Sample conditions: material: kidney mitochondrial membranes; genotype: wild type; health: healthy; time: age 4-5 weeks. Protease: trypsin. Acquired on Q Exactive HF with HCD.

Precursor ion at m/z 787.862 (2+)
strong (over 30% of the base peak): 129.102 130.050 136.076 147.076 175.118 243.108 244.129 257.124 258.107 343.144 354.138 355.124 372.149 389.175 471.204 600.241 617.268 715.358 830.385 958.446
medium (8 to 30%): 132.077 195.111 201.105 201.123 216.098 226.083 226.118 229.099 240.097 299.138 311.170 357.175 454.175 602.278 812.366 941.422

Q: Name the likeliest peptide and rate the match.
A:
1) KDETQLDQPMNQQ, probability 99%

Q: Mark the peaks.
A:
y1-17	130.050
y1	147.076
internal PM-28	201.105
b2-18	226.118
internal PM	229.099
internal NQ	243.108
b2	244.129
y2-18	257.124
y2-17	258.107
internal PMN	343.144
internal QLD	357.175
y3-17	372.149
y3	389.175
y5-17	600.241
b5	602.278
y5	617.268
b6	715.358
b7-18	812.366
b7	830.385
b8-17	941.422
b8	958.446

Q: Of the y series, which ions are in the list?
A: y1, y3 and y5.